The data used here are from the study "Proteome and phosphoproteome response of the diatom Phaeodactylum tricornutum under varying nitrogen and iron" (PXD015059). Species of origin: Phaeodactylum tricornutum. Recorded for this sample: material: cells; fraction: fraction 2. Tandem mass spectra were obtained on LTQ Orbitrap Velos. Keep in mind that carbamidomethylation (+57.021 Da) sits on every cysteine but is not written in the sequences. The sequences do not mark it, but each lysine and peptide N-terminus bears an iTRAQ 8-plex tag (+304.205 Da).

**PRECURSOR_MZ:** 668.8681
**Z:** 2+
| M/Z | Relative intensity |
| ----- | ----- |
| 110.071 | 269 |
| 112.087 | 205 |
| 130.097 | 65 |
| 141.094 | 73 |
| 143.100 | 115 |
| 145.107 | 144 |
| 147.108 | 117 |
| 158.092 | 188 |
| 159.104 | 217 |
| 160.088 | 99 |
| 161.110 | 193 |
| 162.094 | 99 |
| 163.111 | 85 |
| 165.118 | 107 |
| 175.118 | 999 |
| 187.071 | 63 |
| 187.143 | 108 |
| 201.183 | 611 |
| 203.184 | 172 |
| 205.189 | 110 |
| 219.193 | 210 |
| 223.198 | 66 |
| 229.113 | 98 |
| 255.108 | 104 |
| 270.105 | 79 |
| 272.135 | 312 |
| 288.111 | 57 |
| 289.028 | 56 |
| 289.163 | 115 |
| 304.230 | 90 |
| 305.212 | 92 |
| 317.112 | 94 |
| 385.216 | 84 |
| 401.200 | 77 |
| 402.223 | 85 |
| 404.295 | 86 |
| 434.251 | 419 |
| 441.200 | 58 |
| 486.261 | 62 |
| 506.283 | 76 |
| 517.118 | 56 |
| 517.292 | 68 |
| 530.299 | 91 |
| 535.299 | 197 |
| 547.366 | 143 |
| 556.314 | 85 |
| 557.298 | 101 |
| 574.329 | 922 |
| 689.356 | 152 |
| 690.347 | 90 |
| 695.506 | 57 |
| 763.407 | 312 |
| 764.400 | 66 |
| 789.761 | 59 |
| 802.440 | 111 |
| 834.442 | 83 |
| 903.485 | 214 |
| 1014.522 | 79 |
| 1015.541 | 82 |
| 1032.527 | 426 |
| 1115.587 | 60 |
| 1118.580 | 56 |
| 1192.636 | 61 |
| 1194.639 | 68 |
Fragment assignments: {"y_1": 175.118, "y_5": 574.329, "b_1": 434.251, "y_2-NH3": 272.135, "b_4": 763.407, "y_8": 903.485, "Imm-R-NH3": 112.087, "b_2": 535.299, "y_1-NH3": 158.092, "y_6": 689.356, "y_2": 289.163, "y_7": 802.440, "y_5-NH3": 557.298, "int. ID": 229.113, "intact tag": 305.212, "y_6 iso1": 690.347, "y_5-H2O": 556.314, "y_3-NH3": 385.216, "b_5": 834.442, "int. TIDA": 401.200, "b_2-H2O": 517.292, "b_4 iso1": 764.400, "int. DA": 187.071, "y_4-NH3": 486.261}
Candidates, best first:
1. ETIDATLNR, probability 99%
Mods: only the fixed ones
Elemental formula: C49[13C]7H97N16[15N]O20
Calculated monoisotopic mass: 1335.7301 Da
Error: -6.3 ppm
Observed mass: 1335.722 Da
Order not fixed by the main ion series: T6-L7